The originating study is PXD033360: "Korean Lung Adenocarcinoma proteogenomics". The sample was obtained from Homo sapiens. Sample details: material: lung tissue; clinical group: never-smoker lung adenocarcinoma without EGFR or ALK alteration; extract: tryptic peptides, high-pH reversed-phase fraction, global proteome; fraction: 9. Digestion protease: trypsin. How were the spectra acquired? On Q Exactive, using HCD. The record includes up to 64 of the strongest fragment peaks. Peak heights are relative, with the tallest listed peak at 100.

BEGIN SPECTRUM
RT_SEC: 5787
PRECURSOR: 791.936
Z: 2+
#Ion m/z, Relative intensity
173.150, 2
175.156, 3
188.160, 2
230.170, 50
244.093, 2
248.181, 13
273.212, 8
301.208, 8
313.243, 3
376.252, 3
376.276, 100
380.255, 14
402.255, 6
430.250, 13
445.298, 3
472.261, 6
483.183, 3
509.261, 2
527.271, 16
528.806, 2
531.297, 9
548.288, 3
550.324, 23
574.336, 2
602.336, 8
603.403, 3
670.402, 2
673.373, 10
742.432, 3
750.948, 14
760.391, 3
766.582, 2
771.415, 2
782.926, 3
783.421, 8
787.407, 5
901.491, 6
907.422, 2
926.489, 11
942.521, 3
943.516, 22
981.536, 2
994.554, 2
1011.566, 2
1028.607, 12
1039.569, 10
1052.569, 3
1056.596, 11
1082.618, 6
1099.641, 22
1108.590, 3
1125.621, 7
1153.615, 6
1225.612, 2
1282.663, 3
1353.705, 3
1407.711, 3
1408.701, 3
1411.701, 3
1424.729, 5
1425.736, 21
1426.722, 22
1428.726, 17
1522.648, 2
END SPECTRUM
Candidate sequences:
1. [TMT6plex]-AETAANRIC[Trioxidation]K[TMT6plex] - 90%
Calculated mass: 1581.8550 Da; Cleavages seen: 8 of 9; Order not shown by the fragments: N6-R7
Explained peaks:
mz,ion
230.170,whole tag
273.212,a1
301.208,b1
376.276,y1
402.255,a2
430.250,b2
472.261,b7^2
509.261,y2-H2O
527.271,y2
528.806,b8^2
531.297,b3
574.336,a4
602.336,b4
673.373,b5
782.926,p-H2O^2
783.421,p-NH3^2
926.489,b7-NH3
943.516,b7
981.536,y6
1028.607,a8
1039.569,b8-NH3
1052.569,y7
1056.596,b8
1153.615,y8
1282.663,y9